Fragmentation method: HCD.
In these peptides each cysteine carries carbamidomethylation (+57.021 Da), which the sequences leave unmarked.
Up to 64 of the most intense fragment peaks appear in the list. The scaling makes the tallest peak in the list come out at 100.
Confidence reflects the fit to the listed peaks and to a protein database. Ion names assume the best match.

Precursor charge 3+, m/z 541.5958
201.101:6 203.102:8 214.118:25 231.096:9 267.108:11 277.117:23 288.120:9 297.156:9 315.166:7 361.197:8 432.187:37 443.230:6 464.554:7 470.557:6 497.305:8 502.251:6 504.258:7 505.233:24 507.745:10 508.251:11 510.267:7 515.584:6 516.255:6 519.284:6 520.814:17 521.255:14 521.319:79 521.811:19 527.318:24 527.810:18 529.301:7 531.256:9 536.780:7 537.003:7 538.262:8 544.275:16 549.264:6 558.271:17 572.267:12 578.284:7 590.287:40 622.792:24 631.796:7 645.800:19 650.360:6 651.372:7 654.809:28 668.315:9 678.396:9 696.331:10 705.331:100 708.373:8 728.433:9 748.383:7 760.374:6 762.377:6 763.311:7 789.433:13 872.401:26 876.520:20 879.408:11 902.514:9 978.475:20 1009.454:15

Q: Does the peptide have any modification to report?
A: Yes, the peptide is modified: carbamylation on the N-terminus.

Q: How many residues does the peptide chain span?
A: It contains 14 residues.

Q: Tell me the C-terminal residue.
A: It is phenylalanine (F).

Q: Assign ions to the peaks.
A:
ion	m/z
y12(2+)	705.33
y10(2+)	590.29
y3	432.19
y11(2+)	654.81
y7	872.40
b2	214.12
y8(2+)	505.23
y2-H2O	277.12
y11-H2O(2+)	645.80
y8	1009.45
int(HE)	267.11
y13(3+)	508.25
y12-H2O(2+)	696.33
int(TEG)	288.12
y4	531.26
y5	668.32
int(TE)	231.10
b3-H2O	297.16
int(TE-CO)	203.10
b3	315.17
y12(3+)	470.56

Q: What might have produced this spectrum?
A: (carb)-GLTEGLHGFHVHEF
Assignment confidence: high